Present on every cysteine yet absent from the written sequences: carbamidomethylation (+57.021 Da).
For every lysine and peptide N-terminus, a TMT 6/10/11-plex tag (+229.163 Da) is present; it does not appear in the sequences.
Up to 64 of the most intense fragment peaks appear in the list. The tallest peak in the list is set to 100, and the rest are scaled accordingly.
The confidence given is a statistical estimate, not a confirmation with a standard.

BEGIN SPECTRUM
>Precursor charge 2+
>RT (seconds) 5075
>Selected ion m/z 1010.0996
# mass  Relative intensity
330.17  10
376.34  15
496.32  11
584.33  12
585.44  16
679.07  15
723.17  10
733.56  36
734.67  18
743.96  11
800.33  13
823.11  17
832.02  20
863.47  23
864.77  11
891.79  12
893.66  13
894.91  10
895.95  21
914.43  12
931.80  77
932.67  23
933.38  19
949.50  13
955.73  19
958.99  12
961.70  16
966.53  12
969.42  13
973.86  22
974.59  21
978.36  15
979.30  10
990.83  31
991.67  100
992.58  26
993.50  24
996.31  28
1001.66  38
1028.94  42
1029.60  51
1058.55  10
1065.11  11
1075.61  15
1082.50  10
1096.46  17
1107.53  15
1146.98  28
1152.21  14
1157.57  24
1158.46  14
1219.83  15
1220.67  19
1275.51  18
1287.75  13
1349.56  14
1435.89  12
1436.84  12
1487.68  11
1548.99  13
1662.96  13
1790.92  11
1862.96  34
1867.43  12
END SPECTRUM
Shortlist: {"QLLSELDEEKK": "confident, 99%"}
Modifications: only the fixed ones
Elemental formula: C81[13C]12H158N17[15N]3O28
Explained intensity: 27%
Bonds covered: 7 of 10
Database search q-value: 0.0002
Species: Homo sapiens
Order not fixed by the main ion series: Q1-L2, S4-E5, L6-D7
Peak assignments:
a1	330.17
y1	376.34
b3	584.33
y2	733.56
y2+i	734.67
b5	800.33
y4-NH3	974.59
y4	991.67
y4+i	992.58
b8	1157.57
b8+i	1158.46
y6	1219.83
y8	1435.89
y8+i	1436.84
y9	1548.99

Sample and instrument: The sample was obtained from Homo sapiens. Recorded for this sample: fraction: 2. The peptides result from digestion with trypsin. Instrument: Orbitrap Fusion Lumos (fragmentation by CID). MS2 resolution: low (0.5 m/z tolerance).